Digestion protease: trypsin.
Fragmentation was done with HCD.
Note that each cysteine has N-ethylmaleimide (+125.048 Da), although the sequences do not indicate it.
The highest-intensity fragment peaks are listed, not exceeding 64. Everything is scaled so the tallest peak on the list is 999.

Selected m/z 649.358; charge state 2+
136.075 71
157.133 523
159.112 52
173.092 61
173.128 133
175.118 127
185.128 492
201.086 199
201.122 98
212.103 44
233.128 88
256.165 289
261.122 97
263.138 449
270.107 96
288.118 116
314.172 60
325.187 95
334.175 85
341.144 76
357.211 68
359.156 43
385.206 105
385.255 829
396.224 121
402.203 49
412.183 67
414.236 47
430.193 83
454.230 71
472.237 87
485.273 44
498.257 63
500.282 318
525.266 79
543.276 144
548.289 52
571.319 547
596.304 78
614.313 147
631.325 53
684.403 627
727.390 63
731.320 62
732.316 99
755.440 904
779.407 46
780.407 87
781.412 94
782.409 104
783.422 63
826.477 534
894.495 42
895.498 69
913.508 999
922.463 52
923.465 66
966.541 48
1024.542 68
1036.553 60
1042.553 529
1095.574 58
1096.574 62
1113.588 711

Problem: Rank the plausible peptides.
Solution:
1) ALAESAALADPLR [confident, 99%]

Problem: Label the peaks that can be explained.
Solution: 157.133 (a2) | 173.092 (int AE-CO) | 175.118 (y1) | 185.128 (b2) | 201.086 (int AE) | 256.165 (b3) | 270.107 (int AES-H2O) | 288.118 (int AES) | 314.172 (int LAE) | 357.211 (a4) | 359.156 (int AESA) | 385.206 (b4) | 385.255 (y3) | 454.230 (b5-H2O) | 472.237 (b5) | 500.282 (y4) | 525.266 (b6-H2O) | 543.276 (b6) | 548.289 (y11-H2O 2+) | 571.319 (y5) | 596.304 (b7-H2O) | 614.313 (b7) | 684.403 (y6) | 727.390 (b8) | 755.440 (y7) | 826.477 (y8) | 895.498 (y9-H2O) | 913.508 (y9) | 1024.542 (y10-H2O) | 1042.553 (y10) | 1095.574 (y11-H2O) | 1096.574 (y11-H2O iso1) | 1113.588 (y11)

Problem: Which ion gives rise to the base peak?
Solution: m/z 913.508 represents y9, namely the last 9 residues (SAALADPLR), charge 1+.

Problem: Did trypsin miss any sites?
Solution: None present.

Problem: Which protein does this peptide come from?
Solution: Class E vacuolar protein-sorting machinery protein HSE1 (FGENESH: predicted gene_1.808, A0A0K3C8K1, Rhodotorula toruloides), residues 171 to 183 (not unique: other genes encoding it, 3).